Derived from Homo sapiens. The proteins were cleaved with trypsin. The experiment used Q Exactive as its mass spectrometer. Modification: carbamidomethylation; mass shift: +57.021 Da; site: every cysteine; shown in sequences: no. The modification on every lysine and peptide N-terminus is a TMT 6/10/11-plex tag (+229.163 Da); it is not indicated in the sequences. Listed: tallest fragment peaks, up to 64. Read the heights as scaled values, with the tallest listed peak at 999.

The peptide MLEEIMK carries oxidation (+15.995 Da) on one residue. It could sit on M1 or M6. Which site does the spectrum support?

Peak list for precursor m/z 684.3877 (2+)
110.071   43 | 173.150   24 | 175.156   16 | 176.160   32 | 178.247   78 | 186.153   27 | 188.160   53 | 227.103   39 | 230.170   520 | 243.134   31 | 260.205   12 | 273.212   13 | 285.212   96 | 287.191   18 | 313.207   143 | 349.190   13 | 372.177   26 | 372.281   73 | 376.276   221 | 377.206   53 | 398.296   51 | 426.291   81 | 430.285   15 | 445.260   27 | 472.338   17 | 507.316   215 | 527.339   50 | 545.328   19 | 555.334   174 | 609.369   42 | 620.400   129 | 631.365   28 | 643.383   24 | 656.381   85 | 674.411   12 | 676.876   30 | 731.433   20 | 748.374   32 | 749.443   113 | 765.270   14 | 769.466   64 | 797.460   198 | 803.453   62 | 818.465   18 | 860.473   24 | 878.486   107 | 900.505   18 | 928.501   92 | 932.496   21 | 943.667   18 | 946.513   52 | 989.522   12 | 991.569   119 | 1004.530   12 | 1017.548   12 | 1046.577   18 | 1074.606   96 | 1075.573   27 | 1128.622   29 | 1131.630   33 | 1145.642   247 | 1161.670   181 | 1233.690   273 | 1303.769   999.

The modification lies on M1, hence M(+15.99)LEEIMK. A modification at M1 accounts for y2 at 507.316, y3 at 620.400 and y6 at 991.569, whereas one at M6 does not.

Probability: 0.99
Assigned peaks:
* 230.170 = tag ion
* 376.276 = y1
* 377.206 = b1
* 426.291 = b2-CH4SO
* 507.316 = y2
* 555.334 = b3-CH4SO
* 620.400 = y3
* 731.433 = y4-H2O
* 748.374 = b4
* 749.443 = y4
* 797.460 = b5-CH4SO
* 860.473 = y5-H2O
* 878.486 = y5
* 928.501 = b6-CH4SO
* 991.569 = y6